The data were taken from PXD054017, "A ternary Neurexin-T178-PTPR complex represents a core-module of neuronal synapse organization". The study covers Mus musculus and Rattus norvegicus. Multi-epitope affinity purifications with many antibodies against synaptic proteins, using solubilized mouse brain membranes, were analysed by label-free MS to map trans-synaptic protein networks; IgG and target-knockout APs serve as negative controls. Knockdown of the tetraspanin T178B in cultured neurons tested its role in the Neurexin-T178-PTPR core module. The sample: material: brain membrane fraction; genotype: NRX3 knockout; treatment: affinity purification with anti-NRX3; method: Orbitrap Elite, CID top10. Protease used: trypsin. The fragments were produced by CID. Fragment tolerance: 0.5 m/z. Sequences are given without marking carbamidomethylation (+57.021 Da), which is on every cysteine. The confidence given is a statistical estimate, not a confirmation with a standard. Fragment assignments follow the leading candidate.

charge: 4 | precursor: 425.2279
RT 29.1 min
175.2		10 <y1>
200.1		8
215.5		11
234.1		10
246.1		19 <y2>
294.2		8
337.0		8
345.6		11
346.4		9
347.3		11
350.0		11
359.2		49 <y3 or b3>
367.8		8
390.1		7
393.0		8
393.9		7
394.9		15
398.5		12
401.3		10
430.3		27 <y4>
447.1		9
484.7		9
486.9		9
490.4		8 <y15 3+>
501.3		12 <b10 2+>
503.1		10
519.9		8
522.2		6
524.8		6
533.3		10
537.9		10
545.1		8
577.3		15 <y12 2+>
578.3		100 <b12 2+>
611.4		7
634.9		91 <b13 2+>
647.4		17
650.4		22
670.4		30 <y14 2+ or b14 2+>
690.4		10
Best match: KTEEGGDRGAPGLALAR - 0.99
Modified residues: none
Chemical formula: C70H120N24O25
Calculated monoisotopic mass: 1696.8856 Da
Measured neutral mass: 1696.882 Da